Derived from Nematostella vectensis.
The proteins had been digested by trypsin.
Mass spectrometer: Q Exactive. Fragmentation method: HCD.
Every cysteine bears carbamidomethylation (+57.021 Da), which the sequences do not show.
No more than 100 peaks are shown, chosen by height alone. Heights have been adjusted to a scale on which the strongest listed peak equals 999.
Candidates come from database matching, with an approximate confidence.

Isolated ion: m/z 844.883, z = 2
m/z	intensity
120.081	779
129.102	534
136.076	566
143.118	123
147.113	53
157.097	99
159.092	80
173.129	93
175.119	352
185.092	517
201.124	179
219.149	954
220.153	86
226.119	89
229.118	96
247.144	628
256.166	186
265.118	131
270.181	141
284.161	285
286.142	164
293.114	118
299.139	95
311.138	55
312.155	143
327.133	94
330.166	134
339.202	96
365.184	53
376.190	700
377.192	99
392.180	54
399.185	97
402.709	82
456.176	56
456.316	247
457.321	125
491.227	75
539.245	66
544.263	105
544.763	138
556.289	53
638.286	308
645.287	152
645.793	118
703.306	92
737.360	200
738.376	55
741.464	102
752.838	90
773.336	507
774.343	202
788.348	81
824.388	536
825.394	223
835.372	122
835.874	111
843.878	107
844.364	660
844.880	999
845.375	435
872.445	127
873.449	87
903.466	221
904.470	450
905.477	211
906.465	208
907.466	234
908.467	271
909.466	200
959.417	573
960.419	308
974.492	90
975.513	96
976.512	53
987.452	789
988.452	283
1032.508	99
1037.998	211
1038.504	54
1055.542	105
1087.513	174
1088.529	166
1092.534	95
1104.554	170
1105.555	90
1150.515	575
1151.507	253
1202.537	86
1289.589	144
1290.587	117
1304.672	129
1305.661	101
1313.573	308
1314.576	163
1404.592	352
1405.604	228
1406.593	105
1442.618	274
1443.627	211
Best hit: FVEYYYSVFDSNR
Match probability: 0.99
Could also be: -
Modified residues: none | Calculated mass: 1687.7518 Da | Taxon: Nematostella vectensis | Neutral mass: 1687.751 Da | Order not shown by the fragments: F1-V2, S11-N12
Fragment annotation: 175.119 y1+; 491.227 y4+; 638.286 y5+; 737.360 y6+; 824.388 y7+; 987.452 y8+; 1150.515 y9+; 1442.618 y11+; 247.144 b2+; 376.190 b3+; 539.245 b4+; 1313.573 b10+; 219.149 a2+; 844.880 p++; 201.124 internal VE-CO; 229.118 internal VE; 265.118 internal EY-CO; 293.114 internal EY; 299.139 internal YY-CO; 327.133 internal YY; 392.180 internal VEY; 456.176 internal EYY; 120.081 immonium F; 136.076 immonium Y; 220.153 a2+ isotope; 377.192 b3+ isotope; 825.394 y7+ isotope; 845.375 p++ isotope; 988.452 y8+ isotope; 1314.576 b10+ isotope; 1443.627 y11+ isotope